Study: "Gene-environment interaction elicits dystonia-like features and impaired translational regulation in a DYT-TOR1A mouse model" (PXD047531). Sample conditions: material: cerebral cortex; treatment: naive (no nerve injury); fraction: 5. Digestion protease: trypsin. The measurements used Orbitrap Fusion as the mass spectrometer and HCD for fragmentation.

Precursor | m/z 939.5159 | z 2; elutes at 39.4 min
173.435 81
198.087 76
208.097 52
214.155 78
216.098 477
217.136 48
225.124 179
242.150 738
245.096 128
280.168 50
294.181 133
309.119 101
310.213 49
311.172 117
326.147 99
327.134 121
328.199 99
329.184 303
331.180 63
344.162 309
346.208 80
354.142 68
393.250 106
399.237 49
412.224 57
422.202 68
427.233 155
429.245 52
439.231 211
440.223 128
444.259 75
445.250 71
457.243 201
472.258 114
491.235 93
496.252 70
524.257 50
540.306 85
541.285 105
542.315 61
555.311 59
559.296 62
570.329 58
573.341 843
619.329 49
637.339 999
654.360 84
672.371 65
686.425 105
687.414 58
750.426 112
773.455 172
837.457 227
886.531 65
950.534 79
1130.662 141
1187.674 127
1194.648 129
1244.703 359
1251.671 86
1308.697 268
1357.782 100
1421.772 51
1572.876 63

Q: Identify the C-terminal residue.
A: Lysine, symbol K.

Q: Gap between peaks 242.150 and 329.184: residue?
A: For a gap of 87.034, the match is serine (S), with residue mass 87.032.

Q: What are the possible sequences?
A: IQSQIGGPFLSLPM(+15.99)VFK [very strong, 99%]

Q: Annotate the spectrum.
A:
  198.09 internal QS-H2O
  214.16 a2
  216.10 internal QS
  225.12 b2-NH3
  242.15 b2
  245.10 internal PM(+15.99)
  294.18 y2
  311.17 b3-H2O
  329.18 b3
  344.16 internal PM(+15.99)V
  393.25 y3
  429.25 a4
  439.23 b4-H2O
  440.22 b4-NH3
  457.24 b4
  491.24 internal PM(+15.99)VF
  540.31 y9-H2O++
  570.33 b5
  573.34 y5-CH4SO
  637.34 y5
  686.43 y6-CH4SO
  750.43 y6
  773.46 y7-CH4SO
  837.46 y7
  950.53 y8
  1130.66 y10-CH4SO
  1194.65 y10
  1244.70 y12-CH4SO
  1251.67 y11
  1308.70 y12
  1357.78 y13-CH4SO
  1421.77 y13
  1572.88 y15-CH4SO